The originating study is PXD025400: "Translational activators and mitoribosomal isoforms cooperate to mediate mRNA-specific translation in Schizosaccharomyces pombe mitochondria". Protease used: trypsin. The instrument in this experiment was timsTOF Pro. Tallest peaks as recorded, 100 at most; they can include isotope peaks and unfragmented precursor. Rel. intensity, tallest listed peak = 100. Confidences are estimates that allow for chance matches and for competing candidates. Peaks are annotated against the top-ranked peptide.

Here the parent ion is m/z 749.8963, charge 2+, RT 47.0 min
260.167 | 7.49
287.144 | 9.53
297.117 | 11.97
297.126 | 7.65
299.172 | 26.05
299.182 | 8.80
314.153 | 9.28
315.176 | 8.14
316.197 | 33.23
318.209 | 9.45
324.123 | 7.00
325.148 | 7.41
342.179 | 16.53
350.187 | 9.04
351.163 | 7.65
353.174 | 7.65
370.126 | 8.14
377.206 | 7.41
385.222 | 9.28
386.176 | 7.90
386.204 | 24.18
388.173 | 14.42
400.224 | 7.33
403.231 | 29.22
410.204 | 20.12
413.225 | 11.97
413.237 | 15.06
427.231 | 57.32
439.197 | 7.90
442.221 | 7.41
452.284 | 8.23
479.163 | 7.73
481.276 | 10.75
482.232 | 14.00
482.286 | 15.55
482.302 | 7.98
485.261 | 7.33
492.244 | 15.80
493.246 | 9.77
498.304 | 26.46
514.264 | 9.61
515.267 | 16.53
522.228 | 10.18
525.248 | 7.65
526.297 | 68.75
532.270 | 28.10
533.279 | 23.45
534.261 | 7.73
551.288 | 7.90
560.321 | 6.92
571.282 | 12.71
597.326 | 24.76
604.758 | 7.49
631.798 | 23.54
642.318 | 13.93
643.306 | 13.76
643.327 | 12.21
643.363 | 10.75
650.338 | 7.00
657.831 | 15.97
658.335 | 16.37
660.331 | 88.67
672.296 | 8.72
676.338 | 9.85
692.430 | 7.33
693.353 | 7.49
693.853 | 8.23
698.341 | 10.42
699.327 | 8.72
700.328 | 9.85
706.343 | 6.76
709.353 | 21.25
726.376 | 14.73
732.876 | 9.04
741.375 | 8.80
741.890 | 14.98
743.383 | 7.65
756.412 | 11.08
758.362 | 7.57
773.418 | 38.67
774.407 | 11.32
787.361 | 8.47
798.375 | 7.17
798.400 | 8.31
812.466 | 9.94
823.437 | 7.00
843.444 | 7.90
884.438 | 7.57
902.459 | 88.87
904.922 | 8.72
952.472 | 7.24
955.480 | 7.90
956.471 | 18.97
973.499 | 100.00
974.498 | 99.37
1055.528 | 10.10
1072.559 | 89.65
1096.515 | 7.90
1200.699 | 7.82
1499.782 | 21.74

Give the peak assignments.
y3	403.23
y4	532.27
y5	660.33
y6	773.42
y7	902.46
y8	973.50
y9	1072.56
y11(2+)	657.83
y12(2+)	693.35
b3	299.17
b4	427.23
b5	526.30
b6	597.33
b7	726.38
y3-18	385.22
y3-17	386.20
y4-18	514.26
y5-18	642.32
y5-17	643.31
y7-18	884.44
y8-18	955.48
y8-17	956.47
y9-17	1055.53
b4-17	410.20
b7-17	709.35
a5	498.30
precursor-17(2+)	741.38
internal NQV	342.18
internal VAEL	413.24
y11(2+) iso1	658.34
y12(2+) iso1	693.85
y8 iso1	974.50

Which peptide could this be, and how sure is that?
LANQVAELQEQQK
Reliability: confident
Also possible: -

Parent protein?
Meiotically up-regulated gene 86 protein (mug86, O14201), residues 56 to 68.

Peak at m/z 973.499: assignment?
For m/z 973.499, the assignment is y8: the last 8 residues (AELQEQQK), charge 1+.

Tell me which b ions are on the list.
b3, b4, b5, b6 and b7.

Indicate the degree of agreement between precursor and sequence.
Theory gives m/z 749.8966; the error is then -0.4 ppm.